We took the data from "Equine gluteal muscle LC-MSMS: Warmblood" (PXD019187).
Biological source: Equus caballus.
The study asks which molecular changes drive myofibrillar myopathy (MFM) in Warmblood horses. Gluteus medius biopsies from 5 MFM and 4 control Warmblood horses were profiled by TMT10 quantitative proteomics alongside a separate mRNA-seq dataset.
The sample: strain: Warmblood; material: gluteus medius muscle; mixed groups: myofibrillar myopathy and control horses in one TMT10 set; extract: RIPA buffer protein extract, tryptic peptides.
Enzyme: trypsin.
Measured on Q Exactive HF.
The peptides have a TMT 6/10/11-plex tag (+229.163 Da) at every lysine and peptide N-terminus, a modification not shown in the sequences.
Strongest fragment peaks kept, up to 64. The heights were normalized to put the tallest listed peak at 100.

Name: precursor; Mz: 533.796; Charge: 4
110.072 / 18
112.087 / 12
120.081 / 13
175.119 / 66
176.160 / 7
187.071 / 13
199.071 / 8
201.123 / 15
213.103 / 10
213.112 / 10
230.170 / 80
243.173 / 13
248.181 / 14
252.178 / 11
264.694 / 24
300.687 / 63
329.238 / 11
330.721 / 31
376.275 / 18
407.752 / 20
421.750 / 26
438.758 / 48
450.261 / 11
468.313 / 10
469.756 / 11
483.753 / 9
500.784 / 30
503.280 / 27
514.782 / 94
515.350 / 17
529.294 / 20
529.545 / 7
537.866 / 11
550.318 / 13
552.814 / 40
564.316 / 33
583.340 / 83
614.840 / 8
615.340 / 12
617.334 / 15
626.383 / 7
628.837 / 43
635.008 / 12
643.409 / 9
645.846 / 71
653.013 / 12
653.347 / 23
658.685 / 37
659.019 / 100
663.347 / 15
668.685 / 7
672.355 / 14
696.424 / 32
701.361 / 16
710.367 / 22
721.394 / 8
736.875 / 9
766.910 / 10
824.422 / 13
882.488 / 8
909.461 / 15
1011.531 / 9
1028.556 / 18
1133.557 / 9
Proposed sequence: VRDLEGEVESEQKR (99%)
PTMs: only the fixed ones | Monoisotopic mass: 2131.1639 Da | Cleavages seen: 12 of 13 | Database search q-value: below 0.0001 | Neutral mass: 2131.155 Da | Order taken from the database: Q12-K13
Assignments: imm R-NH3 = 112.087 | y1 = 175.119 | internal EG = 187.071 | whole tag = 230.170 | b2++ = 243.173 | b3++ = 300.687 | b1 = 329.238 | y3++ = 330.721 | b5++ = 421.750 | y5++ = 438.758 | b6++ = 450.261 | b2-NH3 = 468.313 | y6++ = 503.280 | b7++ = 514.782 | y2-NH3 = 515.350 | parent-H2O++++ = 529.294 | parent-NH3++++ = 529.545 | y7++ = 552.814 | b8++ = 564.316 | b3-NH3 = 583.340 | y8++ = 617.334 | b9++ = 628.837 | y3-NH3 = 643.409 | y9++ = 645.846 | b10-H2O++ = 663.347 | b10++ = 672.355 | b4-NH3 = 696.424 | y10-H2O++ = 701.361 | y10++ = 710.367 | b11++ = 736.875 | y11++ = 766.910 | y12++ = 824.422 | b6-NH3 = 882.488 | b7-NH3 = 1011.531 | b7 = 1028.556